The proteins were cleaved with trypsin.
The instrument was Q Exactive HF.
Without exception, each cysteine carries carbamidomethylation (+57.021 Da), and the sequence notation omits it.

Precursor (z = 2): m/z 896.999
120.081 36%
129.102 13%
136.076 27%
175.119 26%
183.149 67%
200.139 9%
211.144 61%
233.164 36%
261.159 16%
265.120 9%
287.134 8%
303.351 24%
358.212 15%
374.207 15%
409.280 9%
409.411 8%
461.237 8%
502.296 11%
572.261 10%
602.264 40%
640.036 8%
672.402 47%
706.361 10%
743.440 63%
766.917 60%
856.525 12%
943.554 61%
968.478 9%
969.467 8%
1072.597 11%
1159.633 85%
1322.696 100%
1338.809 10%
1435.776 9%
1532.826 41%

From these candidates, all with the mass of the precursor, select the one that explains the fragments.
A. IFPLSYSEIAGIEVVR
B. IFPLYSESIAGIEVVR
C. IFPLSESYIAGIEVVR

Answer: B (IFPLYSESIAGIEVVR). How many b and y ions match? 12 for A, 14 for B and 11 for C.

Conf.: 99%
Matched peaks:
m/z 1322.696: y12
m/z 1159.633: y11
m/z 183.149: int. PL-CO
m/z 743.440: y7
m/z 943.554: y9
m/z 211.144: int. PL
m/z 766.917: y14++
m/z 672.402: y6
m/z 1532.826: y14
m/z 120.081: imm(F)
m/z 233.164: a2
m/z 136.076: imm(Y)
m/z 175.119: y1
m/z 261.159: b2
m/z 358.212: b3
m/z 374.207: int. PLY
m/z 856.525: y8
m/z 502.296: y4
m/z 1072.597: y10
m/z 1435.776: y13
m/z 461.237: int. PLYS